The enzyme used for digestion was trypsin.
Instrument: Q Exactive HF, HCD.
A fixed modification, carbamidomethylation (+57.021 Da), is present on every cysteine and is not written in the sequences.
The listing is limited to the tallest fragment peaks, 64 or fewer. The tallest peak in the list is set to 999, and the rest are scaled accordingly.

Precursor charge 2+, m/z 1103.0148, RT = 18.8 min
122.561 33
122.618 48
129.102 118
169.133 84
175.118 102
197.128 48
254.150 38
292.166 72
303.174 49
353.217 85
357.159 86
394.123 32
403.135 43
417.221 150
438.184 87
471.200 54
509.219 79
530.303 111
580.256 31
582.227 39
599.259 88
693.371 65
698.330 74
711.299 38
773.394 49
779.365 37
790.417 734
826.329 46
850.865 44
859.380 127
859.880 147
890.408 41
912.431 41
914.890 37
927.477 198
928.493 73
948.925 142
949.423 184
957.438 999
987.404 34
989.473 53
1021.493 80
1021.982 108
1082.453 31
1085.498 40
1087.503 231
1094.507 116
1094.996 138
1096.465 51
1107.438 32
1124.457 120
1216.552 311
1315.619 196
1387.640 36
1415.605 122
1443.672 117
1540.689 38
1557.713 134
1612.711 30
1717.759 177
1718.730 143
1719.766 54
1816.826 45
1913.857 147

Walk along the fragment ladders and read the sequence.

The precursor's neutral mass is 2204.015 Da, given m/z 1103.0148 and charge 2+.

From the C-terminus, the y series, with water plus one proton (19.018) as its origin:
y1 175.118: +156.100 = R
y2 303.174: +128.056 = Q
y3 417.221: +114.047 = N
y4 530.303: +113.082 = L/I
y5 693.371: +163.068 = Y
y6 790.417: +97.046 = P
y7 927.477: +137.060 = H
y8 1087.503: +160.026 = C(+57.02)
y9 1216.552: +129.049 = E
y10 1315.619: +99.067 = V
y11 1443.672: +128.053 = Q
y12 1557.713: +114.041 = N
y13 1717.759: +160.046 = C(+57.02)
y14 1816.826: +99.067 = V
What remains between the final y ion and the whole peptide (MH+)? 388.20 = residues not identified by this step

Stepping through the b ions from the N-terminus, beginning from a proton (1.007):
b2 292.166: +291.159 = tentatively K + Y, order unknown
b 890.408: +598.242 = residues not identified by this step
b 989.473: +99.065 = V
b 1415.605: +426.132 = residues not identified by this step

Between the cleavages of b 292.166 and y 1816.826, by the precursor mass: 97.04 = P

Partial sequence: (291.159 Da)PVCNQVECHPYLNQR. Read L as L or I.

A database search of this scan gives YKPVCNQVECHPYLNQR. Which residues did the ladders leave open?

The gap of 291.159 is YK, calculated 291.158.
Its calculated mass is 2204.026 Da, and the precursor gives 2204.015.

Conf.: almost certain, 99%
Assigned peaks: internal-PV-CO (169.133), y1 (175.118), internal-PV (197.128), b2 (292.166), y2 (303.174), internal-PVC (357.159), internal-CNQ (403.135), y3 (417.221), internal-PVCN (471.200), y4 (530.303), internal-PVCNQ (599.259), y5 (693.371), internal-PVCNQV (698.330), y6-NH3 (773.394), y12 2+ (779.365), y6 (790.417), y13-NH3 2+ (850.865), y13 2+ (859.380), y13 2+ M+1 (859.880), b7 (890.408), y7 (927.477), y15-NH3 2+ (948.925), y15-NH3 2+ M+1 (949.423), y15 2+ (957.438), b8 (989.473), y16 2+ (1021.493), y8 (1087.503), precursor-NH3 2+ (1094.507), y9 (1216.552), y10 (1315.619), b11 (1415.605), y11 (1443.672), y12-NH3 (1540.689), y12 (1557.713), y13 (1717.759), y14 (1816.826), y15 (1913.857)